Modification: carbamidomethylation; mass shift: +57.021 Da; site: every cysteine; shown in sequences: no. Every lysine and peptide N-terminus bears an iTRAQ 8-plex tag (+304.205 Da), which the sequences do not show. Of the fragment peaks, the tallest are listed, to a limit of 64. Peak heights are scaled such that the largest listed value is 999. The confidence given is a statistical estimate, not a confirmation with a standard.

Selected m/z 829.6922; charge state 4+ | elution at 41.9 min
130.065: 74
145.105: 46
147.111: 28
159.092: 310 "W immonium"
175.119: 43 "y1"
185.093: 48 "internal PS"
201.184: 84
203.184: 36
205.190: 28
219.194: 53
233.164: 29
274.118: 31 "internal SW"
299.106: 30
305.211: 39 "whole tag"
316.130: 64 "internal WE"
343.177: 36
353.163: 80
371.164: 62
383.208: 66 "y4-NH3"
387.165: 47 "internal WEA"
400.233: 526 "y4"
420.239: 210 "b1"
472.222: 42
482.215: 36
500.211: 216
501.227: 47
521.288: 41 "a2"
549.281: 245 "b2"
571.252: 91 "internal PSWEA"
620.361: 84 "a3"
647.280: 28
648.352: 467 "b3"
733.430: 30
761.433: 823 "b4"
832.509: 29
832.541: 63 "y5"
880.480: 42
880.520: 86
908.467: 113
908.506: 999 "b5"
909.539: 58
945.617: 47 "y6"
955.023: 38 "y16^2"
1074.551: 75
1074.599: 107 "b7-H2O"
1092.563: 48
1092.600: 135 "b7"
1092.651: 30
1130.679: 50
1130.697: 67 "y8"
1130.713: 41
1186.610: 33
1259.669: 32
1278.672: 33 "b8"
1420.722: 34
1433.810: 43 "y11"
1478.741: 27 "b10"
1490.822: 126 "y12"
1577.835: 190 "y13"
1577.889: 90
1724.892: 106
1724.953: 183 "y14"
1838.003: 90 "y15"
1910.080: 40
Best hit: DEVLFPSWEALFSGSSEGQLKPGAR
Posterior probability: 99%
Lower-ranked matches: nothing close
Molecular formula: C136[13C]14H231N37[15N]2O45

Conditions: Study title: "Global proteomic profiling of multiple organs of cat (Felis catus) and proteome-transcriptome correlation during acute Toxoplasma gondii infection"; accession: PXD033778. Sample source (organism): Felis catus. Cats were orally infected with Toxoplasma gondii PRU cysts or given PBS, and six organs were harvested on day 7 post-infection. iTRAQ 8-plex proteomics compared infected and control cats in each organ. Recorded for this sample: time: 7 days post-infection. The peptides result from digestion with trypsin. MS used: TripleTOF 5600.